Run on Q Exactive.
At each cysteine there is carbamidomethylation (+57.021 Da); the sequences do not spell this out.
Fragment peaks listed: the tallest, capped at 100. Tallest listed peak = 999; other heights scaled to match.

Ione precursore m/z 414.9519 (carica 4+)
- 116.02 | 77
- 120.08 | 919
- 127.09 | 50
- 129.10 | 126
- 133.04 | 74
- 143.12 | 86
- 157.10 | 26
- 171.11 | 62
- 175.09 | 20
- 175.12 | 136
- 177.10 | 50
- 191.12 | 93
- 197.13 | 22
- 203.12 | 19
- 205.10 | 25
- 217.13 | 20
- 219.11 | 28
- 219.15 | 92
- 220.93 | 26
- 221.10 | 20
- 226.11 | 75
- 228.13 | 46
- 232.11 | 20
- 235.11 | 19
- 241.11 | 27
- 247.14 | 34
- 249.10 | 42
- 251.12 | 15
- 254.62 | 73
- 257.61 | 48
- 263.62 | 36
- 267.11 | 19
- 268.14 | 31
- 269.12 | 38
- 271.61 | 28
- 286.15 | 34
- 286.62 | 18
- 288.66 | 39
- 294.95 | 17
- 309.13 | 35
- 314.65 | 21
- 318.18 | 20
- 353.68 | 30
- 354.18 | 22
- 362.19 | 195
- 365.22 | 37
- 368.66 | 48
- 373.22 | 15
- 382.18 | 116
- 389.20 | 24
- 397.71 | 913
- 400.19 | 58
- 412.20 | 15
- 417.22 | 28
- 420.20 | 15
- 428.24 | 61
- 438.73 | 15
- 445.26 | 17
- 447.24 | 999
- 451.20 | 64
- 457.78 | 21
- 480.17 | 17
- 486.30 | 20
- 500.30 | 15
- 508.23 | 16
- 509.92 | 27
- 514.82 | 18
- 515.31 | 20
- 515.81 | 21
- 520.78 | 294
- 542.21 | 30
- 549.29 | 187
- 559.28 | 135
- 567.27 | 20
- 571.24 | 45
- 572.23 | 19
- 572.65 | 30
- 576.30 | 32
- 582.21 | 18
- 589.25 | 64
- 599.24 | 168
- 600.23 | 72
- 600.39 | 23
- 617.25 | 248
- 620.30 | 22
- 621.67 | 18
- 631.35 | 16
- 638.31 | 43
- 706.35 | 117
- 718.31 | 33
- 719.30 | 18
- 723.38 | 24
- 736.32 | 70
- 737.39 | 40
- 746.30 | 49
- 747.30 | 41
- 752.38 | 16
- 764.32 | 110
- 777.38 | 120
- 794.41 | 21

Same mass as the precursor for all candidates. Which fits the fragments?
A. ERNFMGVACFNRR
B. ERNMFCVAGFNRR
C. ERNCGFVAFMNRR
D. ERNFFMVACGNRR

Option C. Matches (b and y ions) = 7 for A, 5 for B, 17 for C and 5 for D.

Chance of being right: 0.99
Peak identities: y1 175.12, y3 445.26, y4 576.30, y4^2+ 288.66, y5 723.38, y5^2+ 362.19, y6 794.41, y6^2+ 397.71, y7^2+ 447.24, y8^2+ 520.78, y9^2+ 549.29, y12^3+ 509.92, b2 286.15, b3 400.19, b5 617.25, b5^2+ 309.13, b6 764.32, y3-NH3 428.24, y4-NH3 559.28, y5-NH3 706.35, y5-NH3^2+ 353.68, y6-NH3 777.38, y6-NH3^2+ 389.20, y7-NH3^2+ 438.73, b2-H2O 268.14, b2-NH3 269.12, b3-H2O 382.18, b4-H2O 542.21, b4-H2O^2+ 271.61, b5-H2O 599.24, b6-H2O 746.30, a5 589.25, a6 736.32, int VA-CO 143.12, int VA 171.11, int GF-CO 177.10, int AF-CO 191.12, int GF 205.10, int AF 219.11, int FV-CO 219.15, int FV 247.14, int FVA 318.18, immonium F 120.08, immonium C(cam) 133.04, y5-NH3^2+ M+1 354.18, b6-H2O M+1 747.30